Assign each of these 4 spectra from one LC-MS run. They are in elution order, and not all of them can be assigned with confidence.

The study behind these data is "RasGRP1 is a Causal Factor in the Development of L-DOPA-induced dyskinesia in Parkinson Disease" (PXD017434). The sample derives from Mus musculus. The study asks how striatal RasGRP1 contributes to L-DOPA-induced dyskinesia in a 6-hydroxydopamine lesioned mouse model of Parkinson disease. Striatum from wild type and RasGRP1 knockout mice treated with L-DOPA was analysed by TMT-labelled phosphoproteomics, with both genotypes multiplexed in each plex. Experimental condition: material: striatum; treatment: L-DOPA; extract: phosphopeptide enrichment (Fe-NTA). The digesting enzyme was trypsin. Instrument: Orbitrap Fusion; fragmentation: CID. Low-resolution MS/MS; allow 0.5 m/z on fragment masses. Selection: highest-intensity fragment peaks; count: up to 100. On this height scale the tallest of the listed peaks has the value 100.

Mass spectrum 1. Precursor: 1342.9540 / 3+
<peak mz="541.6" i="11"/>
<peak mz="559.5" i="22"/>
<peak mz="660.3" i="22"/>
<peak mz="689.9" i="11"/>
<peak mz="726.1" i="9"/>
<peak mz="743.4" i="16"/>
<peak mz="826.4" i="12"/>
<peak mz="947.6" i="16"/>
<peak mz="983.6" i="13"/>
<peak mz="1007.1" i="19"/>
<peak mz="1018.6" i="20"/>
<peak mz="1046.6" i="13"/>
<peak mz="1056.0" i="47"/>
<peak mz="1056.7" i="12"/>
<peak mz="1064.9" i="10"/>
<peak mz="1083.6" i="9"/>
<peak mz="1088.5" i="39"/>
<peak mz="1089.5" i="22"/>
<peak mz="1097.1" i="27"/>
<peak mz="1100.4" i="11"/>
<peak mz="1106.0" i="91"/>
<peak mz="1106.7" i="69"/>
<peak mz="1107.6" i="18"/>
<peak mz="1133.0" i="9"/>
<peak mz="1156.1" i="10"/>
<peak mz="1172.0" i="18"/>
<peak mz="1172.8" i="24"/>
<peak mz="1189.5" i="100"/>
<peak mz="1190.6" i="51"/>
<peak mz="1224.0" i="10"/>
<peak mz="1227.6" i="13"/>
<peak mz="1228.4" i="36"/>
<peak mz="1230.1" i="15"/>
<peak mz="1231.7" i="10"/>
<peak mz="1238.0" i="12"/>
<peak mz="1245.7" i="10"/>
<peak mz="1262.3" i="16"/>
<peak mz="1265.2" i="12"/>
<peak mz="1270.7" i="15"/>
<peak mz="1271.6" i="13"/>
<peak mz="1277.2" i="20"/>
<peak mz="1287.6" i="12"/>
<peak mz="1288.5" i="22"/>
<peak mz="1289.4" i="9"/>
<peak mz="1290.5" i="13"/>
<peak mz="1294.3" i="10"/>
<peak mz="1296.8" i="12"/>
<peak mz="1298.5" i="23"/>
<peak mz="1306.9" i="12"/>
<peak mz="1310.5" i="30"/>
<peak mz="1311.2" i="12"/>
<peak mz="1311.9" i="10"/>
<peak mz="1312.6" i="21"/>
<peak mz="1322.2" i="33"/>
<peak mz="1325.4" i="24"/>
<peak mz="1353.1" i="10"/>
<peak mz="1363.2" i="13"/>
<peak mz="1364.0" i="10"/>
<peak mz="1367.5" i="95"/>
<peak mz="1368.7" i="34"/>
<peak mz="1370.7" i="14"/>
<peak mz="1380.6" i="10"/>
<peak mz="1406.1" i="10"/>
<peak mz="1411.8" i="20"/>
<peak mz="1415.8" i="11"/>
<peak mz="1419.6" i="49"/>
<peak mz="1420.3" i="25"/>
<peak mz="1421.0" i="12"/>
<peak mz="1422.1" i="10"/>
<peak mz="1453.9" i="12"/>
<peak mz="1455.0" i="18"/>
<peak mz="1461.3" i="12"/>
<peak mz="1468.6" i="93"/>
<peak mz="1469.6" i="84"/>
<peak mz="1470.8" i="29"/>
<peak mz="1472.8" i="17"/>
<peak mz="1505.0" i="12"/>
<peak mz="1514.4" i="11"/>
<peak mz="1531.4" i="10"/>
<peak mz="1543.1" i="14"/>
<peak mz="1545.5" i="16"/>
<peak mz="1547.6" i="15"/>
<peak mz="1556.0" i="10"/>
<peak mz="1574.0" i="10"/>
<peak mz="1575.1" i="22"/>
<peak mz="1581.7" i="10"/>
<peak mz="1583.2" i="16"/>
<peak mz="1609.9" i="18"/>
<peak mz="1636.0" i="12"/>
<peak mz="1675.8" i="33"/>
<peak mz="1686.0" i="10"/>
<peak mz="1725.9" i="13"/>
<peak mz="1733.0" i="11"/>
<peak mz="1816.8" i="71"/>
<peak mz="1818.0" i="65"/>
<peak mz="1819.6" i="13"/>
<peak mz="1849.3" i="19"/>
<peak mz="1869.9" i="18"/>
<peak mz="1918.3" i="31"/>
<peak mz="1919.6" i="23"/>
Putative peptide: [+229.1629]-SATPATDGSATPATDGSVTPATDGSIT[+79.9663]PATDGSVTPATDR, uncertain or [+229.1629]-SATPATDGSATPATDGSVTPATDGSITPATDGS[+79.9663]VTPATDR, outside chance or [+229.1629]-SATPATDGSATPATDGSVTPATDGSITPAT[+79.9663]DGSVTPATDR, outside chance
Assigned peaks, assuming the first: {"660.3": "y(6)", "1190.6": "y(12)", "1287.6": "y(13)", "1468.6": "y(14)", "1581.7": "y(15)", "1007.1": "y(20)++", "1106.0": "y(22)++", "1227.6": "y(25)++", "1088.5": "b(10)", "1189.5": "b(11)", "1816.8": "b(18)", "1419.6": "y(29)++ or b(28)++", "1686.0": "y(35)++ or b(35)-H3PO4++", "1725.9": "y(17) or b(35)-H2O++", "1310.5": "precursor-H3PO4+++", "1089.5": "b(10) 13C", "1469.6": "y(14) 13C", "1818.0": "b(18) 13C"}

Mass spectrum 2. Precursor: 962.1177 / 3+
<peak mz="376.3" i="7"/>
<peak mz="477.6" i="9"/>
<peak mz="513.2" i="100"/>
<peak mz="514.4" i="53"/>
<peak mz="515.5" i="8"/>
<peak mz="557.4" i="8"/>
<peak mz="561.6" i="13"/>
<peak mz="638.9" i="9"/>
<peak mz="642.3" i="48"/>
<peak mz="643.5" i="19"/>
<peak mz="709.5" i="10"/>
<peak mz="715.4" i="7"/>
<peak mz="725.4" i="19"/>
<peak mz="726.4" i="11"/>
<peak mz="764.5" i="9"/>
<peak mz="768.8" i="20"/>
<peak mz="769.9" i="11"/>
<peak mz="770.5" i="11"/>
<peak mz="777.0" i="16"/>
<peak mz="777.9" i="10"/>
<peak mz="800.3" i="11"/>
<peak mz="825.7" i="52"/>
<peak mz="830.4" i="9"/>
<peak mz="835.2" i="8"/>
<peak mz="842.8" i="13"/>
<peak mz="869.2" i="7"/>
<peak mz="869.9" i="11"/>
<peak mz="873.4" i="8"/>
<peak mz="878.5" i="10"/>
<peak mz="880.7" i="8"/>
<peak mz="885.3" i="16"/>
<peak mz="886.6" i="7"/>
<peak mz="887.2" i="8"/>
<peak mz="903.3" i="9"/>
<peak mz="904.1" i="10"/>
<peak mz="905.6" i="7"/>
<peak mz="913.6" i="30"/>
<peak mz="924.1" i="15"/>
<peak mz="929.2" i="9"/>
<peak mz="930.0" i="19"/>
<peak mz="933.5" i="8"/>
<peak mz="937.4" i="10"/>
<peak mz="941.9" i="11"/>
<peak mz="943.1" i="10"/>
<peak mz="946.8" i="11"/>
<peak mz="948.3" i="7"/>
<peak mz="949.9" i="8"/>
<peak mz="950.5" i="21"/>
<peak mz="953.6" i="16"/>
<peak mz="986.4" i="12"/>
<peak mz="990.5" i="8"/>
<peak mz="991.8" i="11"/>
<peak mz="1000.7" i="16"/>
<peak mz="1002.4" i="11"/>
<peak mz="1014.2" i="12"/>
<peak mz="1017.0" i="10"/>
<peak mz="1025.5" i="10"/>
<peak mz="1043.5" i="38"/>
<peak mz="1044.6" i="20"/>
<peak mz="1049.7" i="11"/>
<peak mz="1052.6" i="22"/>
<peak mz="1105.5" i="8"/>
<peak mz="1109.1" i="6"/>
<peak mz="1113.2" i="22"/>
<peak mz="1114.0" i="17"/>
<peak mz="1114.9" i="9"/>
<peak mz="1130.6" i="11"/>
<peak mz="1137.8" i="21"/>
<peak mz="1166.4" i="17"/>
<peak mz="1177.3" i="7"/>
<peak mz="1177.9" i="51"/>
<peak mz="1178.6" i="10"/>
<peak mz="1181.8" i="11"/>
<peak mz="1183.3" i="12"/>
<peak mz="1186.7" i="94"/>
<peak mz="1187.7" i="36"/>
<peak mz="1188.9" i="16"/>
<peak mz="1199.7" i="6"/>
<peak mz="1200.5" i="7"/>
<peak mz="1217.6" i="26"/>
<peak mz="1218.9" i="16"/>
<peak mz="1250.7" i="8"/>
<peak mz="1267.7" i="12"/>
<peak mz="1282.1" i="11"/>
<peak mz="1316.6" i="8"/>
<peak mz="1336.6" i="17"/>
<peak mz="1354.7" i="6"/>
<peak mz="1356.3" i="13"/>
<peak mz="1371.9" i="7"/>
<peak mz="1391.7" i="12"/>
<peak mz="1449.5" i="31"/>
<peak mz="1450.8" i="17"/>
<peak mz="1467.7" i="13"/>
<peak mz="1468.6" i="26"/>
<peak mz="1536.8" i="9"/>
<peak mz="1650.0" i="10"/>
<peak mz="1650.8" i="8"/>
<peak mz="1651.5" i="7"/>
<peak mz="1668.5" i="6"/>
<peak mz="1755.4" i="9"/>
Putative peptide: [+229.1629]-TNS[+79.9663]PDLDSQSLSLSSGTDQEPLQR, probable or [+229.1629]-T[+79.9663]NSPDLDSQSLSLSSGTDQEPLQR, outside chance
Monoisotopic mass: 2883.3338 Da; From protein: Actin-binding LIM protein 2 (Ablim2, Q8BL65); Residues whose order the peaks leave open: T1-L6, S12-L13, P21-R24
Assigned peaks, assuming the first: {"513.2": "y(4)", "642.3": "y(5)", "770.5": "y(6)", "885.3": "y(7)", "986.4": "y(8)", "1043.5": "y(9)", "1130.6": "y(10)", "1217.6": "y(11)", "709.5": "y(13)++", "873.4": "y(16)++", "937.4": "b(6)", "1052.6": "b(7)", "1267.7": "b(9)", "1354.7": "b(10)", "1467.7": "b(11)", "949.9": "b(16)++", "1000.7": "b(17)++", "1186.7": "b(20)++", "1025.5": "y(9)-H2O", "1199.7": "y(11)-H2O", "1200.5": "y(11)-NH3", "1250.7": "b(9)-NH3", "1336.6": "b(10)-H2O", "1449.5": "b(11)-H2O", "825.7": "b(13)-H2O++", "1113.2": "b(19)-H2O++", "1177.9": "b(20)-H2O++", "643.5": "y(5) 13C", "1044.6": "y(9) 13C"}

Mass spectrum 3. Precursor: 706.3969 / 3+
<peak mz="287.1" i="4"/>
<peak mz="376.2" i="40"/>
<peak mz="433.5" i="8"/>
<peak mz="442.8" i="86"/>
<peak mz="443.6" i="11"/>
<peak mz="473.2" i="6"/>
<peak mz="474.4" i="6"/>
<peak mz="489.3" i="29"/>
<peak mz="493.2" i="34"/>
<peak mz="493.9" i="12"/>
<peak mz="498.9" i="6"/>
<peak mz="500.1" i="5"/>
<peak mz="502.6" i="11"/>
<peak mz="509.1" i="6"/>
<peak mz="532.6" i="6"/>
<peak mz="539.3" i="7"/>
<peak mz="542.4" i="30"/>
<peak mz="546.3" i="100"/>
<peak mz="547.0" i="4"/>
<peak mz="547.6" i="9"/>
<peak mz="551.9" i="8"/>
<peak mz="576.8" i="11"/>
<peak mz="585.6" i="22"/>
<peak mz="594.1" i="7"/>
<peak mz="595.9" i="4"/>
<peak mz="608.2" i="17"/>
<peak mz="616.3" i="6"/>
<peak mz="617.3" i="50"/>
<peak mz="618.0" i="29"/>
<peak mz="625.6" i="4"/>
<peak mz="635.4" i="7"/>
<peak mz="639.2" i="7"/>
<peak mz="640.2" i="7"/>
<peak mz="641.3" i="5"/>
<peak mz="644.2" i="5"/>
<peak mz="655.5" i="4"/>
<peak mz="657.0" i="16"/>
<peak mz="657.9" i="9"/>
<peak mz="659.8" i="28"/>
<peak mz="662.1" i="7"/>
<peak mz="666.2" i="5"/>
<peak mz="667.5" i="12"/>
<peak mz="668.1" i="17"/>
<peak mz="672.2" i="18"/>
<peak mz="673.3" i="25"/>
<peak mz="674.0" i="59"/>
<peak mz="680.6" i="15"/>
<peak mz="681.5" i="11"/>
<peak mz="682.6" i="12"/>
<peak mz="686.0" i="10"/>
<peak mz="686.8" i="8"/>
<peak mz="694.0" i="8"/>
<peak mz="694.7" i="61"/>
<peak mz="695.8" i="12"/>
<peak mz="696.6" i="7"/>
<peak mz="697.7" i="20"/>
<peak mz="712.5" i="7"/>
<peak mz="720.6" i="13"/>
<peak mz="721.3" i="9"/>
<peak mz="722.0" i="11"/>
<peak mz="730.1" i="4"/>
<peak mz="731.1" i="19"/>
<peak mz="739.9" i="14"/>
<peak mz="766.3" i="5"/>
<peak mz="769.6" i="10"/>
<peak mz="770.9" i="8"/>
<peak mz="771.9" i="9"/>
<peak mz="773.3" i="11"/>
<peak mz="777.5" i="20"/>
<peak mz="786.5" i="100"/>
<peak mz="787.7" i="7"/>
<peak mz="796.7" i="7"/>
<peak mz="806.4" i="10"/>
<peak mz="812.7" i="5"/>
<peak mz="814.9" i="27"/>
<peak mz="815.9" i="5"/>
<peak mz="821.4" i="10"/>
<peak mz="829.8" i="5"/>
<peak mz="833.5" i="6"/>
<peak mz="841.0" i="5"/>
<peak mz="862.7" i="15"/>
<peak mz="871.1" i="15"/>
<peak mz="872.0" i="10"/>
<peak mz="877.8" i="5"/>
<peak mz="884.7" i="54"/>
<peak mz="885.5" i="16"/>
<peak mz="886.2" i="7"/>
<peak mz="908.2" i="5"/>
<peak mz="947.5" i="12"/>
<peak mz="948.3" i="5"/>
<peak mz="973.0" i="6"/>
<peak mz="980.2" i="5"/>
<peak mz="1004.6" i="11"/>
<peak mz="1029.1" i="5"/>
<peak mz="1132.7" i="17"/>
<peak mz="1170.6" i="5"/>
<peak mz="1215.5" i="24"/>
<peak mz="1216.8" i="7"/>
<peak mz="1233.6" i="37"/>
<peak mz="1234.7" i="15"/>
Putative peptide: [+229.1629]-TQT[+79.9663]PPLGQTPQLGLK[+229.1629], probable or [+229.1629]-T[+79.9663]QTPPLGQTPQLGLK[+229.1629], outside chance
Monoisotopic mass: 2116.1699 Da; From protein: Eukaryotic translation initiation factor 4 gamma 2 (Eif4g2, Q62448); Residues whose order the peaks leave open: T1-T3, P4-L6, P10-L12
Assigned peaks, assuming the first: {"376.2": "y(1)", "489.3": "y(2)", "546.3": "y(3)", "884.7": "y(6)", "442.8": "y(6)++", "493.2": "y(7)++", "1170.6": "y(9)", "739.9": "y(12)++", "947.5": "b(6)", "1004.6": "b(7)", "502.6": "b(7)++", "1132.7": "b(8)", "1233.6": "b(9)", "617.3": "b(9)++", "786.5": "b(12)++", "814.9": "b(13)++", "542.4": "b(3)-H3PO4", "639.2": "b(4)-H3PO4", "1215.5": "b(9)-H2O", "657.0": "b(10)-H2O++", "777.5": "b(12)-H2O++", "674.0": "precursor-H3PO4+++", "885.5": "y(6) 13C", "1234.7": "b(9) 13C"}

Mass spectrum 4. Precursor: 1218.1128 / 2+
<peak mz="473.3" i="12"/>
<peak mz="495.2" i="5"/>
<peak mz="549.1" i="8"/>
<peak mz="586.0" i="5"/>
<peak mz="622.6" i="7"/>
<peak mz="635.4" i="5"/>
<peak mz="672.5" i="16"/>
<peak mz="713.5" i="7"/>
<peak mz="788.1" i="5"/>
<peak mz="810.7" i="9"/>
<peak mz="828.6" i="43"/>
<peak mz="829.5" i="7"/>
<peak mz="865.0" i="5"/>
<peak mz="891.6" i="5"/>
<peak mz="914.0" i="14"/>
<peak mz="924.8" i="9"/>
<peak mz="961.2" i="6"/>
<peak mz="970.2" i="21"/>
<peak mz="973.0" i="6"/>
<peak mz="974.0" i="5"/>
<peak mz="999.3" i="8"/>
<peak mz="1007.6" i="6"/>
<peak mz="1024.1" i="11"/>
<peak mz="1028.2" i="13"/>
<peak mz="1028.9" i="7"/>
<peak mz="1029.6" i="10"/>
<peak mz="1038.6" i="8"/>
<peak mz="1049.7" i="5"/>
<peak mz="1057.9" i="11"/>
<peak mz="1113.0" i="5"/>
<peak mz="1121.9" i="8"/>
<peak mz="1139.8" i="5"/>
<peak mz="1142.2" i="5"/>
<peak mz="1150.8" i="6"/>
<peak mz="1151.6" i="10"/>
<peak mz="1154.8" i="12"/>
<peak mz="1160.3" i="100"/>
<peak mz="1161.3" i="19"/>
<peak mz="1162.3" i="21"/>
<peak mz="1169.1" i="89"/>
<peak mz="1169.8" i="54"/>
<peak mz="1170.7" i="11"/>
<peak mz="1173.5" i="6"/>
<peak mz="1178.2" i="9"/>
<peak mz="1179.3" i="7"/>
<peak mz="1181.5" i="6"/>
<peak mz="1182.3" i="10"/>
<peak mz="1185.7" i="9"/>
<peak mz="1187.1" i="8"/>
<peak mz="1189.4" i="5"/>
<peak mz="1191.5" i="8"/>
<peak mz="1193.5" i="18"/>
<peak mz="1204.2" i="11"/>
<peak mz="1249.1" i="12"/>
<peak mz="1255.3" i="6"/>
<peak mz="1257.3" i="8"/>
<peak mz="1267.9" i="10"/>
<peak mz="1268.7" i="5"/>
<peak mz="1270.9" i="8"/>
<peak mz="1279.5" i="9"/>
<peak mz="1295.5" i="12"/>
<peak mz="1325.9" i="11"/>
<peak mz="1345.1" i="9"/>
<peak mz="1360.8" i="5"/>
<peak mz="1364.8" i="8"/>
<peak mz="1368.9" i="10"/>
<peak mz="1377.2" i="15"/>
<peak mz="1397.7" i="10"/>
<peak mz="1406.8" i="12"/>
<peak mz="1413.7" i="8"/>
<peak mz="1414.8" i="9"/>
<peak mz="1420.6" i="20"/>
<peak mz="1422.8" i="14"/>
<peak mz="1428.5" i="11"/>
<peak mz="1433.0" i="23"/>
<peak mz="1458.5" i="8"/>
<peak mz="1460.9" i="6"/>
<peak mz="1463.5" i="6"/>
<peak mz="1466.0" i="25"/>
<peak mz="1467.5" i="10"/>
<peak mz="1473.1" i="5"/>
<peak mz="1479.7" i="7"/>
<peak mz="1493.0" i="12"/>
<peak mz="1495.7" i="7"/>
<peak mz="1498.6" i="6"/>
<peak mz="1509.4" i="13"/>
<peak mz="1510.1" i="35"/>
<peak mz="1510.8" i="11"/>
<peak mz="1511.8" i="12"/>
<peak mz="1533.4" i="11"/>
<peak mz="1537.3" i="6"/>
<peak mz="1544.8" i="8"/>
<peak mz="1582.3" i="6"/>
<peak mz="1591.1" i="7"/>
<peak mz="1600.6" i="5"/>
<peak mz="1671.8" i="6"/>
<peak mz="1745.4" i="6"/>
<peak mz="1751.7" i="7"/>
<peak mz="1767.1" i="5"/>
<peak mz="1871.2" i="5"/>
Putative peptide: [+229.1629]-LISESS[+79.9663]PMNEFETLTAK[+229.1629], favoured or [+229.1629]-LISES[+79.9663]SPMNEFETLTAK[+229.1629], outside chance
From protein: Kinesin-like protein KIF21A (Kif21a, Q9QXL2)
Assigned peaks, assuming the first: {"891.6": "y(6)", "1038.6": "y(7)", "1510.1": "y(11)", "672.5": "b(4)", "1154.8": "b(8)", "1397.7": "b(10)", "1544.8": "b(11)", "1150.8": "y(8)-NH3", "828.6": "b(6)-H3PO4", "1169.1": "precursor-H3PO4++", "829.5": "b(6)-H3PO4 13C"}